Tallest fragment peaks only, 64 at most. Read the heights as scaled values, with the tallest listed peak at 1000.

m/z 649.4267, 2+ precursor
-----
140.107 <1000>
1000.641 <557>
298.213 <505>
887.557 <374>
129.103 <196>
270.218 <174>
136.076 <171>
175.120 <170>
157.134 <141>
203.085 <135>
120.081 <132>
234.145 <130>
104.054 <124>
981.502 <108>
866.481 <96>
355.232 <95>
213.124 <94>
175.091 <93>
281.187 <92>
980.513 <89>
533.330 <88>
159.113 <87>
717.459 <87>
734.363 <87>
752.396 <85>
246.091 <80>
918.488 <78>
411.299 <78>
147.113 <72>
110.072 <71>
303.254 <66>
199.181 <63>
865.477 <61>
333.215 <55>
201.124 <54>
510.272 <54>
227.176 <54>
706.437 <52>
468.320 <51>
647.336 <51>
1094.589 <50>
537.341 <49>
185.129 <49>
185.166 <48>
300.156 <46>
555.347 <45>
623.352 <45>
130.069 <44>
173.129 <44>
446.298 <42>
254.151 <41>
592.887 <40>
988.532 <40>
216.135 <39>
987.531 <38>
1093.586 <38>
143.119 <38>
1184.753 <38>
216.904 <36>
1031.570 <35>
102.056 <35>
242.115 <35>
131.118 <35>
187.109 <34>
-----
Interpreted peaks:
- 147.113: y1 +K
- 234.145: y2 +S
- 333.215: y3 +V
- 446.298: y4 +L
- 533.330: y5 +S
- 717.459: y6 +K(prop)
- 887.557: y8 +GL
- 1000.641: y9 +L
- 1184.753: y10 +K(prop)
- 592.887: y10 2+
- 298.213: b2 +IK(prop)
- 411.299: b3 +L
- 468.320: b4 +G
- 129.103: y1-H2O
- 216.135: y2-H2O
- 281.187: b2-NH3
- 270.218: a2
- 355.232: internal K(prop)LG
Candidate peptides:
#1 IK(prop)LGLK(prop)SLVSK - 0.45
#2 IK(prop)LGIK(prop)SLVSK - 0.45
The sequence fits with Ile and with Leu.
Observed mass: 1296.839 Da

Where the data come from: Source species: Homo sapiens. Sample details: strain: U2OS; material: cells (histone gel bands from total extract). Digested with trypsin. Fragmentation by HCD; spectra measured on Q Exactive HF.